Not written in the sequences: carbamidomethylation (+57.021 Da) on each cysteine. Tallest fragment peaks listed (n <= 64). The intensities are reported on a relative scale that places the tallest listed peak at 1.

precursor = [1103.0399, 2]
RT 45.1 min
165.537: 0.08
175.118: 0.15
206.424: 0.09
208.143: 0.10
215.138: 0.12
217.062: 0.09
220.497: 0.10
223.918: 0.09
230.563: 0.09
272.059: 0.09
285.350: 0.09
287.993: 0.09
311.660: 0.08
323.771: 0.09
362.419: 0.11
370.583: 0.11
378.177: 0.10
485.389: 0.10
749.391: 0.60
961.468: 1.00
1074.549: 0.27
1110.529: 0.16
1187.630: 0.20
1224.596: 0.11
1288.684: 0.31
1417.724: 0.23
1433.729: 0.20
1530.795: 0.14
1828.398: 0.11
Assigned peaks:
961.468 → y8
749.391 → y6
1288.684 → y11
1074.549 → y9
1417.724 → y12
1187.630 → y10
175.118 → y1
1530.795 → y13
215.138 → internal TL
ID: M(ox)NPNTTLETLIPDFQGIER
Probability correct: 0.90
Calculated monoisotopic mass: 2204.0783 Da
Error: -5.9 ppm
Share of listed intensity explained: 59%
Bond coverage: 8 of 18
From protein: Lipoyl synthase (lipA, A5FNF9)
Species: Flavobacterium johnsoniae
Observed mass: 2204.065 Da
Order taken from the database: M1-T6, P12-D13, F14-E18

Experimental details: The sample comes from Flavobacterium johnsoniae UW101. Digest: trypsin. Instrument for these spectra: Orbitrap Fusion Lumos.